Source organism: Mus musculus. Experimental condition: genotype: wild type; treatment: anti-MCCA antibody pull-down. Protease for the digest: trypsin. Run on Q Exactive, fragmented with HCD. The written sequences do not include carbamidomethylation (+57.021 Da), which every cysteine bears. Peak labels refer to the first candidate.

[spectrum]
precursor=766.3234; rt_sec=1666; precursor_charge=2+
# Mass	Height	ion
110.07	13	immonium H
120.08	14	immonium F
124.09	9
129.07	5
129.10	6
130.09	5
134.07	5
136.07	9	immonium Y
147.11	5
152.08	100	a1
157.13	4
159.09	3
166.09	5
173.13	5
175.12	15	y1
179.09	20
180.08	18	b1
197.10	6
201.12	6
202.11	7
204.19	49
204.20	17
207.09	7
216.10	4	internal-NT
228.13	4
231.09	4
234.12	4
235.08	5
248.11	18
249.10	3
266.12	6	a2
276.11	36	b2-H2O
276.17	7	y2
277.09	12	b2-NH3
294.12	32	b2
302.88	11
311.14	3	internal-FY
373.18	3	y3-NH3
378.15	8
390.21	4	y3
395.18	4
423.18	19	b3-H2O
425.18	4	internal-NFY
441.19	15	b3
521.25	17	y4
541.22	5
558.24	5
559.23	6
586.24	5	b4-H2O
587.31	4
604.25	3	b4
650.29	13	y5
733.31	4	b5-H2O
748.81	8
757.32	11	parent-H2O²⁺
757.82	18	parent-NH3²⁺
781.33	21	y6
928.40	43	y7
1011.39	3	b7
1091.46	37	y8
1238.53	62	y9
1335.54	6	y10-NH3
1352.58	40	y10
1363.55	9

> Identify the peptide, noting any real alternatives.
[Acetyl]-HNFYFMEMNTR
Chance of being right: 90%

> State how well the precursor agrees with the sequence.
Computed m/z 766.3265, giving -4.0 ppm error.